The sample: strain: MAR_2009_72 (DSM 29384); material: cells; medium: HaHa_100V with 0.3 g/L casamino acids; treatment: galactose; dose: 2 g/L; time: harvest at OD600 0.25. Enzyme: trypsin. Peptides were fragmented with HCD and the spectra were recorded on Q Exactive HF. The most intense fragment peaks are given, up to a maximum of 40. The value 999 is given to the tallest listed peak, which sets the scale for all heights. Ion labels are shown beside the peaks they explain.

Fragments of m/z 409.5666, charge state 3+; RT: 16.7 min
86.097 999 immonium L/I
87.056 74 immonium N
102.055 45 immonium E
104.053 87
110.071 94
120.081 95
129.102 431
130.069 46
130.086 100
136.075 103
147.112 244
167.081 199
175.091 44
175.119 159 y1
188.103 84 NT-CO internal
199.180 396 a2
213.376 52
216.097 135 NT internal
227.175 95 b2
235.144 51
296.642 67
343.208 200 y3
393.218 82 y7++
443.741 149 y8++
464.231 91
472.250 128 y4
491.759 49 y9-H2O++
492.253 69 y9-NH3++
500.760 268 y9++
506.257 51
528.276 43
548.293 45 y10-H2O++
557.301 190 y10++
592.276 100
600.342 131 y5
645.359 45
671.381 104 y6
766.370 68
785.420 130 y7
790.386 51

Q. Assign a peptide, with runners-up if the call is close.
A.
#1 LLNTNAKEPAR (99%)

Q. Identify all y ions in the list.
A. y1, y3, y4, y5, y6, y7, y8, y9 and y10.

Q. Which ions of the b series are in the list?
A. b2.

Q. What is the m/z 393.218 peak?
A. The peak at m/z 393.218 is y7++: the last 7 residues (NAKEPAR), charge 2+.